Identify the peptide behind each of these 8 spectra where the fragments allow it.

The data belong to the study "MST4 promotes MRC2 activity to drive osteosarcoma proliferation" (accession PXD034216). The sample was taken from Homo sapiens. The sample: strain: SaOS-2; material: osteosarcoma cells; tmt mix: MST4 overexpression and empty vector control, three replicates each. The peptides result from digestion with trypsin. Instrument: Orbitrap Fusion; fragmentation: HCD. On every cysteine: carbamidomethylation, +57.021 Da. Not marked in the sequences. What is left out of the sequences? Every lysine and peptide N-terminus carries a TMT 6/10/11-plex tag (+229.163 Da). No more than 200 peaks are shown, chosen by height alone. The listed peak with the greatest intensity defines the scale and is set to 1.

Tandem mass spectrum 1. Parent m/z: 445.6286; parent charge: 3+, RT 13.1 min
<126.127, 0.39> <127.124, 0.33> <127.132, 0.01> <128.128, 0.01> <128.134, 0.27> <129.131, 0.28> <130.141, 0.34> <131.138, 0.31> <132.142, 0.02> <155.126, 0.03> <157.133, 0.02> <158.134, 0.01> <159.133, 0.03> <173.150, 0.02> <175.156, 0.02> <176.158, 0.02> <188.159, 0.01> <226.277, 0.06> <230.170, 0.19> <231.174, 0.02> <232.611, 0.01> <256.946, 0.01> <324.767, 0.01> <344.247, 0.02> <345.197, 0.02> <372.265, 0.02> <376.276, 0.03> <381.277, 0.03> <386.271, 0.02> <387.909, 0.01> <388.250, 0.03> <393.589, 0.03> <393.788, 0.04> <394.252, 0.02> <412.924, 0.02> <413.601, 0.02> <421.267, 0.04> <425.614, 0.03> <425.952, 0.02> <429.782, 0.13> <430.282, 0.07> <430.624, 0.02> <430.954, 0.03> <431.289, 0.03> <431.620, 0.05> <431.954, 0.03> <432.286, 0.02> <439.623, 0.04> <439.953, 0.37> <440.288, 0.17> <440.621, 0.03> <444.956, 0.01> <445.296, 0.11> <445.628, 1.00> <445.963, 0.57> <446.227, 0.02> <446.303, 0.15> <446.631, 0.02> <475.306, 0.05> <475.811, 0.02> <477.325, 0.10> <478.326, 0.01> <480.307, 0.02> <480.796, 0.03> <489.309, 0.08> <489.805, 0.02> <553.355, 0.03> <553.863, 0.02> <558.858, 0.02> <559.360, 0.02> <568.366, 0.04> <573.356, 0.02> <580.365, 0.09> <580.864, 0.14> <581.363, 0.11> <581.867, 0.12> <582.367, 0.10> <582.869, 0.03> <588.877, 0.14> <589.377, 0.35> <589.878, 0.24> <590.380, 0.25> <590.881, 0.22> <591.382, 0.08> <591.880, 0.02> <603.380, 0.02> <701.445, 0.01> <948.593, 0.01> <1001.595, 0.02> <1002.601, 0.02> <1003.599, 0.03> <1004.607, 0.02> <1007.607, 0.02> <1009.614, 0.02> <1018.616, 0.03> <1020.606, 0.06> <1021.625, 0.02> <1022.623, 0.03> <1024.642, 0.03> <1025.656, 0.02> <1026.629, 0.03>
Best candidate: unidentified

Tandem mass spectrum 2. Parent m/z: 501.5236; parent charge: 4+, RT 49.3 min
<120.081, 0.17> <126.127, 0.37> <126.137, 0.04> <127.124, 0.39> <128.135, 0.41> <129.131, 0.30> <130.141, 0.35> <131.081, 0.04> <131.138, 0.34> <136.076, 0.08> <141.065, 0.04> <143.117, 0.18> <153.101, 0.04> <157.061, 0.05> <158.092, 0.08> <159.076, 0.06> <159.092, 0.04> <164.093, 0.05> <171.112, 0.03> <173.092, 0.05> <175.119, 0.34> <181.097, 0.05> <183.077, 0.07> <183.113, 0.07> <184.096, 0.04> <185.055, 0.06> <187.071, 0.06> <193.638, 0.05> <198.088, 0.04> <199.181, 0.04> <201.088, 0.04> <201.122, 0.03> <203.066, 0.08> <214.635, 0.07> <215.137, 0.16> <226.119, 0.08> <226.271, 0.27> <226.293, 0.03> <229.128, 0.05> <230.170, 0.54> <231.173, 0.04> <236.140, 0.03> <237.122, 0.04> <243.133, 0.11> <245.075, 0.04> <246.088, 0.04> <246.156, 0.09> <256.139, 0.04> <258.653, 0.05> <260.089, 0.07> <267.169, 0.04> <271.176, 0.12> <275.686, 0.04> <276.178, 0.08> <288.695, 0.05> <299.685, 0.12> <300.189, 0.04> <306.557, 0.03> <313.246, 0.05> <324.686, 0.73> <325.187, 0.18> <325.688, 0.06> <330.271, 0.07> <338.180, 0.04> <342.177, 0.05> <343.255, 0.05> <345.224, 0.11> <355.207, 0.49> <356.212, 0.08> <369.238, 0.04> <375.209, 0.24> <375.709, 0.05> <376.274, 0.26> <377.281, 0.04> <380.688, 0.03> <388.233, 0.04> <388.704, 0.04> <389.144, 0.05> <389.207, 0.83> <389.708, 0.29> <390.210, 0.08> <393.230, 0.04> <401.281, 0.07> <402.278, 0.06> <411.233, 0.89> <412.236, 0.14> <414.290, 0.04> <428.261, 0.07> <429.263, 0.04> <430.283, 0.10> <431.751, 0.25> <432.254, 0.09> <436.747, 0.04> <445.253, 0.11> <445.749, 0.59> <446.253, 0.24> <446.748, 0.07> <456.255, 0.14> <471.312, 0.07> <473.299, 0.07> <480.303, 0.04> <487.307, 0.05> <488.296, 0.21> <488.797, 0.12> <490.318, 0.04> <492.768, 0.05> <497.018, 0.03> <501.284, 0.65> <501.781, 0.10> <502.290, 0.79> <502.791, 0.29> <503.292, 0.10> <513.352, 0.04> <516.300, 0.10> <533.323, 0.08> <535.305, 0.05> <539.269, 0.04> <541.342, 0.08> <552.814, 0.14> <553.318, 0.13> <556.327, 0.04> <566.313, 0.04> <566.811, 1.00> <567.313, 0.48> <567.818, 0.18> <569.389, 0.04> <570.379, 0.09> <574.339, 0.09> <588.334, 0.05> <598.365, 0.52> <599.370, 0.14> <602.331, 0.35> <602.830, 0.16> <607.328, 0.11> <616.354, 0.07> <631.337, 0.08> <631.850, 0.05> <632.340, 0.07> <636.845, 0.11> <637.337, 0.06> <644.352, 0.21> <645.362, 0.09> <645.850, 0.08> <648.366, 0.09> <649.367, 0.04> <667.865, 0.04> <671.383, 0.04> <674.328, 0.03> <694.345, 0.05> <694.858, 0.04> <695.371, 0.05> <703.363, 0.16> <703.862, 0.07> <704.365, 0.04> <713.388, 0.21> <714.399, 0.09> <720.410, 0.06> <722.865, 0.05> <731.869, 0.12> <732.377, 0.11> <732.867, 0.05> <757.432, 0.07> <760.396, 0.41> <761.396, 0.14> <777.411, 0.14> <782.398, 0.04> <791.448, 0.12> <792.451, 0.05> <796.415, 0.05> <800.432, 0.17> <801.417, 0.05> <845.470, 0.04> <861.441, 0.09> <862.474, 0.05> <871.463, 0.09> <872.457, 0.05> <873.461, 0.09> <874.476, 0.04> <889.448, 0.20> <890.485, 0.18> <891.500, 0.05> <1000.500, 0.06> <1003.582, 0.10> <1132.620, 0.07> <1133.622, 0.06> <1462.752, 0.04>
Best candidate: no reliable match

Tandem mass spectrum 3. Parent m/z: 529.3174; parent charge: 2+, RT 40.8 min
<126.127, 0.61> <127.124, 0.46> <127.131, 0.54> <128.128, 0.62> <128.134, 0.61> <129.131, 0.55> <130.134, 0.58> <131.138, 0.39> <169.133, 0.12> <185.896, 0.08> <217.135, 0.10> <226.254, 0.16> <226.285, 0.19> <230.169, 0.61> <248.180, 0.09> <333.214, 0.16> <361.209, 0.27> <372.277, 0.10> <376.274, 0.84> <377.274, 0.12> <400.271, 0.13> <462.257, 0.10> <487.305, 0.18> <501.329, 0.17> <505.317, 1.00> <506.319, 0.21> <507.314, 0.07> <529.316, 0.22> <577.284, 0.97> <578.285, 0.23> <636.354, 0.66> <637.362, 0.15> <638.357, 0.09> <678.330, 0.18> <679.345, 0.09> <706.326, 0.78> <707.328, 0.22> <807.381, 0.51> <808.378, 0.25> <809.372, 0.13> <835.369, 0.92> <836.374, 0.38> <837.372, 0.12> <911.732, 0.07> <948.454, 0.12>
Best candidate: none found

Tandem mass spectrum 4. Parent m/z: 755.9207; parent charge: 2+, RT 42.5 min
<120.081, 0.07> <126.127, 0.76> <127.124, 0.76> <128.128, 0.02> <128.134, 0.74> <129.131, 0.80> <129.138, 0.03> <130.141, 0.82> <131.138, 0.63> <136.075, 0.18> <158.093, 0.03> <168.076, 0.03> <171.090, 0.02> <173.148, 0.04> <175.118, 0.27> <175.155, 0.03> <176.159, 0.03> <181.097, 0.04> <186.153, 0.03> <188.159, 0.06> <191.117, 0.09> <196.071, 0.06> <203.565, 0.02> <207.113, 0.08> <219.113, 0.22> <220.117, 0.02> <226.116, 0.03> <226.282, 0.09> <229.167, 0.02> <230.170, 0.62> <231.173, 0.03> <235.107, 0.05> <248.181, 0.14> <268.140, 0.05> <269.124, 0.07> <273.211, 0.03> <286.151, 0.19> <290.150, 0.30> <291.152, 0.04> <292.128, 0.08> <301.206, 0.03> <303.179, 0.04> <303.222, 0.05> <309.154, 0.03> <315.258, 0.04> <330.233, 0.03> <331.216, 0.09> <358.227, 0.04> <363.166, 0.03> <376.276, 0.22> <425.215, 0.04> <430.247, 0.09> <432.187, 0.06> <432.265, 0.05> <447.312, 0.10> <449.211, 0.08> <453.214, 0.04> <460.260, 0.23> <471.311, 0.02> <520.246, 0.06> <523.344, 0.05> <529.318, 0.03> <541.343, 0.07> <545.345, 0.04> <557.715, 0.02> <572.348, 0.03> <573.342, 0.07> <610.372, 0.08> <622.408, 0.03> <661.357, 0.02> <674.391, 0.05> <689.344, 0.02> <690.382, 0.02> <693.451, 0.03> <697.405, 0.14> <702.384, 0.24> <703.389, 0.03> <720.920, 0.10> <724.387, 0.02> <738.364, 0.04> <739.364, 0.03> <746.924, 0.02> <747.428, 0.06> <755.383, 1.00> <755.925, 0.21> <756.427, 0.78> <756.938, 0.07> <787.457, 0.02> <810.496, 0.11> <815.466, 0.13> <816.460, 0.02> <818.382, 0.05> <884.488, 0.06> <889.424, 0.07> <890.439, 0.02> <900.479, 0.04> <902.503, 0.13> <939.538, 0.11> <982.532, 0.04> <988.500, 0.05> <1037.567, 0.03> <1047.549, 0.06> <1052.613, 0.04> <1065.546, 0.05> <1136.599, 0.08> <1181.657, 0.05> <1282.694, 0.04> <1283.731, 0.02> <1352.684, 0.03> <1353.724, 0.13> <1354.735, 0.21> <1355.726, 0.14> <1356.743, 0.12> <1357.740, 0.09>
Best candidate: no confident match

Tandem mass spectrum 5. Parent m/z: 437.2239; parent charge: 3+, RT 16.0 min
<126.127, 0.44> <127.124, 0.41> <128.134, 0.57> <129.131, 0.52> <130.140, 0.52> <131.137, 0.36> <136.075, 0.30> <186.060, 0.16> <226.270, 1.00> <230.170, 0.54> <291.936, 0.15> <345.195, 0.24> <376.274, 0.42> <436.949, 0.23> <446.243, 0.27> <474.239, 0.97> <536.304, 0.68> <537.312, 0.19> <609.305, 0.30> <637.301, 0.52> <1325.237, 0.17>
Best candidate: none found

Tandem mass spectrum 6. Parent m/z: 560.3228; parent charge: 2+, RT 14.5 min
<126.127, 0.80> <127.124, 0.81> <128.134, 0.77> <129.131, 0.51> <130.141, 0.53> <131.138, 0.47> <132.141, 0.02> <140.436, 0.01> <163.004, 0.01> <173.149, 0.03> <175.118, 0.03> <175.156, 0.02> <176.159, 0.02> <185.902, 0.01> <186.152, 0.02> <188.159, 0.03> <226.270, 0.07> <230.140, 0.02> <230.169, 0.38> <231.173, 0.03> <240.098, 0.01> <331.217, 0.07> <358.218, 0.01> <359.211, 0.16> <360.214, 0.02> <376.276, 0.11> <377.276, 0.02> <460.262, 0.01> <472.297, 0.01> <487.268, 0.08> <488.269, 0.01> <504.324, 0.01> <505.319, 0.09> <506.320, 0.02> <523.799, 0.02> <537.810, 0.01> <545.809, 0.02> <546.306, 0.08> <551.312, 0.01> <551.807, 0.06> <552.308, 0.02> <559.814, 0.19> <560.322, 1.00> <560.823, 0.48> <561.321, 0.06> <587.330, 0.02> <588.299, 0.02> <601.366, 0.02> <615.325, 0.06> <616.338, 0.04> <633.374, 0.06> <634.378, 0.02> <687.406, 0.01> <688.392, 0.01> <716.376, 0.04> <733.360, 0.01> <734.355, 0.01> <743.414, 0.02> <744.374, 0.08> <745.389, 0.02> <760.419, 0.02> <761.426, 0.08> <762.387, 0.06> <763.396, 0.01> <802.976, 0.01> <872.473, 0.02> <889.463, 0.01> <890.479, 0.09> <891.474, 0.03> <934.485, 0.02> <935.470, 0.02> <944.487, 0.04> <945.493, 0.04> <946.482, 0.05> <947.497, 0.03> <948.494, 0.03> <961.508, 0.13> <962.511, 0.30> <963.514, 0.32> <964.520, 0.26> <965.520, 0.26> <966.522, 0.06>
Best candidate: no confident match

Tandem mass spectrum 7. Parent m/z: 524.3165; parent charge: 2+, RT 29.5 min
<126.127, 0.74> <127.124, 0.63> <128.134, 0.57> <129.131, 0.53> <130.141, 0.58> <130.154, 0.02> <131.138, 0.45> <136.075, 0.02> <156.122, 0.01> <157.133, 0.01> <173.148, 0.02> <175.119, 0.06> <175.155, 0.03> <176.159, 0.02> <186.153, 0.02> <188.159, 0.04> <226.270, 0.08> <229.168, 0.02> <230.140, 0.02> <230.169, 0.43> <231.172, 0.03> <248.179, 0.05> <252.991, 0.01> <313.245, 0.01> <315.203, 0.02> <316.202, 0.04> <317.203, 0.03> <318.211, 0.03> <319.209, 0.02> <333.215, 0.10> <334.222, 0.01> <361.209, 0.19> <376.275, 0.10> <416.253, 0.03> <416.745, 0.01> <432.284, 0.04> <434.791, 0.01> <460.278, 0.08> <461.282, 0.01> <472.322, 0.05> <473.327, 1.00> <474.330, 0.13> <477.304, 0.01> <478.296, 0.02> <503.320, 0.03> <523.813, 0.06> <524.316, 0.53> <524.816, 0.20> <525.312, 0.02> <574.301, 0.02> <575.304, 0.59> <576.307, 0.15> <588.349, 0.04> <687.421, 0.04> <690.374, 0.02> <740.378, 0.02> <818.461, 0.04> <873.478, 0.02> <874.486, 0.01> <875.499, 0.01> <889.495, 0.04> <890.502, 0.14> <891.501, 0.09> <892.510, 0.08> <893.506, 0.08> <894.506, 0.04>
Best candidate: unidentified

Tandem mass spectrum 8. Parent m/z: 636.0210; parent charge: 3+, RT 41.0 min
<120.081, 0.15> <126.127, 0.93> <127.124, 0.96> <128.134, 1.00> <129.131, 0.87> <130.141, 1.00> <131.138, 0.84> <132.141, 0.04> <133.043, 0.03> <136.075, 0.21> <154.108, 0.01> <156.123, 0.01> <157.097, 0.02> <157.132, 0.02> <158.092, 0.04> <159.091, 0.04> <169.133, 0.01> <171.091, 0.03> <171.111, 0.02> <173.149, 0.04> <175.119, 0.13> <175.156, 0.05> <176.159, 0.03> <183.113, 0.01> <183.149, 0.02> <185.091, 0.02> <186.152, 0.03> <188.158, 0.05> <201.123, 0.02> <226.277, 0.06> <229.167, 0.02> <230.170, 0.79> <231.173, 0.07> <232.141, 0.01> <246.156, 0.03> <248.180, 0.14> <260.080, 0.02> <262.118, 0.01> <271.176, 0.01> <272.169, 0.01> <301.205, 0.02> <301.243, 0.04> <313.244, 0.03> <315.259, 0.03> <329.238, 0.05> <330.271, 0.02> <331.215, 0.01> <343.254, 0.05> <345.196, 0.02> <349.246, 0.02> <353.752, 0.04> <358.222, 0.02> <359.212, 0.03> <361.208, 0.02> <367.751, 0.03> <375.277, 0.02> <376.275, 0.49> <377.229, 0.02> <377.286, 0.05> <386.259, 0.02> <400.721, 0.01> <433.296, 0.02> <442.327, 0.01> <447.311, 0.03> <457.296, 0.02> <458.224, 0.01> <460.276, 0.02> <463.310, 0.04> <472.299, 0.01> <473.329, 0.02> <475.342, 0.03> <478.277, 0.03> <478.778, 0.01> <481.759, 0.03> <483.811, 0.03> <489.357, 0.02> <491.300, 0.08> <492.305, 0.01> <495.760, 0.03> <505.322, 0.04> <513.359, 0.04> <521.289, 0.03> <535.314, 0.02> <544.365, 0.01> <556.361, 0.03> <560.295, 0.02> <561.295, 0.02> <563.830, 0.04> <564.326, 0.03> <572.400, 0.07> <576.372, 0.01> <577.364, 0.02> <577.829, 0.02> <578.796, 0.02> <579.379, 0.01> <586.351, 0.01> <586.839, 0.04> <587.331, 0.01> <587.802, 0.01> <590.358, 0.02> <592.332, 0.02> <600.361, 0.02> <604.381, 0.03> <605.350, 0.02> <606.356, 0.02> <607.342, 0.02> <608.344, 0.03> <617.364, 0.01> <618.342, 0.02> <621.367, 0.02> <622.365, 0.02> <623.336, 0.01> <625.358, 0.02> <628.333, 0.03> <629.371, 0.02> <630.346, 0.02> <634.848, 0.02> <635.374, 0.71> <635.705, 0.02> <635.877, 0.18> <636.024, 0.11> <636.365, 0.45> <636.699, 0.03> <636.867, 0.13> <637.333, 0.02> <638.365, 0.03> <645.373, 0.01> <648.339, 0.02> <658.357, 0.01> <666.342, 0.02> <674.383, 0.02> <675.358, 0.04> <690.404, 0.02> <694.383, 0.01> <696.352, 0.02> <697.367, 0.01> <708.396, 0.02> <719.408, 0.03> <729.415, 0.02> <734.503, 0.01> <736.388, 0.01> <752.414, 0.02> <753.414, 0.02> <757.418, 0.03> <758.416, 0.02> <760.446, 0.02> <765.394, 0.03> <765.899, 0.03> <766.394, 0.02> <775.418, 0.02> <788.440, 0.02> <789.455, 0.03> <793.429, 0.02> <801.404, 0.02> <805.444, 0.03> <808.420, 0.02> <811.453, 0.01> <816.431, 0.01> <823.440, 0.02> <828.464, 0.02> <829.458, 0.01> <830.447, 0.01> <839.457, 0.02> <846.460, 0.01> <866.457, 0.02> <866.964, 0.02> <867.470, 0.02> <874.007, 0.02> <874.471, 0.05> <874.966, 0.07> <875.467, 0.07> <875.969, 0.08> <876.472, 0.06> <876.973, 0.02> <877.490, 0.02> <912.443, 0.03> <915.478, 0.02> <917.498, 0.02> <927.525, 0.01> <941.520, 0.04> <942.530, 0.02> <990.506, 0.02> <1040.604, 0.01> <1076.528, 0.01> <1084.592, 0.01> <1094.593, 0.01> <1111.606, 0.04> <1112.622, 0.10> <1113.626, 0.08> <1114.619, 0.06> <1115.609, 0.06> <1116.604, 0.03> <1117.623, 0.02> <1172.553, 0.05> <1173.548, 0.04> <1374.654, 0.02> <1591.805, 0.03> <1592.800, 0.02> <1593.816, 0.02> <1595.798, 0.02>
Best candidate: FKPYCNFDK, probability 75%
Matched peaks: 376.275 (y1) | 491.300 (y2) | 246.156 (y2++) | 638.365 (y3) | 752.414 (y4) | 912.443 (y5) | 1172.553 (y7) | 734.503 (b2) | 367.751 (b2++) | 577.829 (b5++) | 765.899 (b8++) | 349.246 (a1) | 630.346 (parent-NH3+++) | 636.024 (parent+++) | 120.081 (F immonium) | 133.043 (C(cam) immonium) | 136.075 (Y immonium) | 230.170 (whole tag) | 126.127 (reporter) | 127.124 (reporter) | 128.134 (reporter) | 129.131 (reporter) | 130.141 (reporter) | 131.138 (reporter) | 132.141 (reporter M+1) | 231.173 (whole tag M+1) | 492.305 (y2 M+1) | 753.414 (y4 M+1) | 766.394 (b8++ M+1) | 1173.548 (y7 M+1)